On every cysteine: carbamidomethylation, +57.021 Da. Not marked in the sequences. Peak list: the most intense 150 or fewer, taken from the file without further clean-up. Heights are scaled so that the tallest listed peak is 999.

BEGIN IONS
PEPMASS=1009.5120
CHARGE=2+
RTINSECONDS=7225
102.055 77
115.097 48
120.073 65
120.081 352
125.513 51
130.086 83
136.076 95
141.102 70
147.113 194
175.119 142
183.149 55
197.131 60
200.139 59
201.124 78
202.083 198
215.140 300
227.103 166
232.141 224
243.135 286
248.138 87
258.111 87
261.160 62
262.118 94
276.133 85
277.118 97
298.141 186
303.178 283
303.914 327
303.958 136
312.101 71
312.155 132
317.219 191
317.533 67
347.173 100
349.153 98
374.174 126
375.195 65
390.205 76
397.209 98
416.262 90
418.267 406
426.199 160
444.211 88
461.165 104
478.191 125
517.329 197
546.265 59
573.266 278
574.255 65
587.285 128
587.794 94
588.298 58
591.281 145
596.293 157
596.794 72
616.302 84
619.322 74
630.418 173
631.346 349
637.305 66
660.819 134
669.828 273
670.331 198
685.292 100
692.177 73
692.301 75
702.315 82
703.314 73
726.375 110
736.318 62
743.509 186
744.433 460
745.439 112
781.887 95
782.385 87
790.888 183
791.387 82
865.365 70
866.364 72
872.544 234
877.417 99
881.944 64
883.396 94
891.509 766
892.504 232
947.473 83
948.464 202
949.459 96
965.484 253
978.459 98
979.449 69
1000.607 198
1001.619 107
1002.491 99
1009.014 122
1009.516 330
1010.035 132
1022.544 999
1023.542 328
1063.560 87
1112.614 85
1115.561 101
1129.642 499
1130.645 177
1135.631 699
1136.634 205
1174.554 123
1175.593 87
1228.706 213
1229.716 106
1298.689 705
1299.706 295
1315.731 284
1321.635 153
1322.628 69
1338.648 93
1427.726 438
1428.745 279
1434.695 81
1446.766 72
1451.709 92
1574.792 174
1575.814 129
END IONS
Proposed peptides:
  EISNFEYLMFLNTIAGR	very strong, 99%
PTMs: none; Theoretical neutral mass: 2016.9979 Da; Intensity explained: 45%; Bond coverage: 13 of 16; Precursor neutral mass: 2017.009 Da; Stretches of unproven order: E1-I2, S3-N4, N12-T13
Labelled peaks:
y1+ 175.119
y2+ 232.141
y3+ 303.178
y4+ 416.262
y6+ 631.346
y7+ 744.433
y8+ 891.509
y9+ 1022.544
y10+ 1135.631
y11+ 1298.689
y12+ 1427.726
y13+ 1574.792
b2+ 243.135
b4+ 444.211
b5+ 591.281
b7+ 883.396
b3-H2O+ 312.155
b4-H2O+ 426.199
b5-H2O+ 573.266
b5-NH3+ 574.255
b6-H2O+ 702.315
b7-H2O+ 865.365
b7-NH3+ 866.364
b8-H2O+ 978.459
b8-NH3+ 979.449
a1+ 102.055
a2+ 215.140
int. IS 201.124
int. SN 202.083
int. FL 261.160
int. NF 262.118
int. FE 277.118
int. SNF 349.153
int. SNFE 478.191
imm. F 120.081
imm. Y 136.076
b6-H2O+ 13C 703.314
y7+ 13C 745.439
y9+ 13C 1023.542
y10+ 13C 1136.634
Likely also present: QFAPIHAEAPEFIEMSVEQEILVTGIK (3+, m/z 1009.53): y1+ 147.113, b2+ 276.133, y3+ 317.219, b3+ 347.173, y4+ 418.267, y6+ 630.418, y8+ 872.544, b9+ 965.484, y9+ 1000.607, y10+ 1129.642, b12+ 1338.648

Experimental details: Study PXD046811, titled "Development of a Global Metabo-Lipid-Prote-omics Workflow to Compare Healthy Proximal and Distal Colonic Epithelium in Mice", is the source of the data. This one is from Mus musculus. The peptides result from digestion with trypsin. Acquisition details: instrument Q Exactive HF-X, fragmentation HCD.